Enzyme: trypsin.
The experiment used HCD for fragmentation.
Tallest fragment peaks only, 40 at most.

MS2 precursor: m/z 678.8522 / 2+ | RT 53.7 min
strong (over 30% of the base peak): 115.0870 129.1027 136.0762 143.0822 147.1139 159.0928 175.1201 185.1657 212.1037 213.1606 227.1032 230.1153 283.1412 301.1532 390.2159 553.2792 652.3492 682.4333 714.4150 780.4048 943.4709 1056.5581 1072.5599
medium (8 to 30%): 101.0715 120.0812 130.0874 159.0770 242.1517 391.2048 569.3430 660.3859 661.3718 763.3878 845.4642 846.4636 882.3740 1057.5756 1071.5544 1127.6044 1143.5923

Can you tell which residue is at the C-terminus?
Lysine, K.

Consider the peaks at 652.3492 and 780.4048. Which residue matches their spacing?
Measured gap 128.0556 versus residue mass 128.0586: a match to glutamine (Q).

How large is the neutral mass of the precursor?
1355.690 Da; that is (m/z − 1.00728) times 2.

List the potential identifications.
AASAIYQVYGWK
Probability correct: 0.99

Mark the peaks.
Q immonium = 101.0715 | a2 = 115.0870 | y1-H2O = 129.1027 | y1-NH3 = 130.0874 | Y immonium = 136.0762 | b2 = 143.0822 | y1 = 147.1139 | internal-AS = 159.0770 | W immonium = 159.0928 | b3-H2O = 212.1037 | b3 = 230.1153 | b4-H2O = 283.1412 | b4 = 301.1532 | y3 = 390.2159 | y4 = 553.2792 | y5 = 652.3492 | y6-NH3 = 763.3878 | y6 = 780.4048 | y7 = 943.4709 | y8 = 1056.5581 | y9 = 1127.6044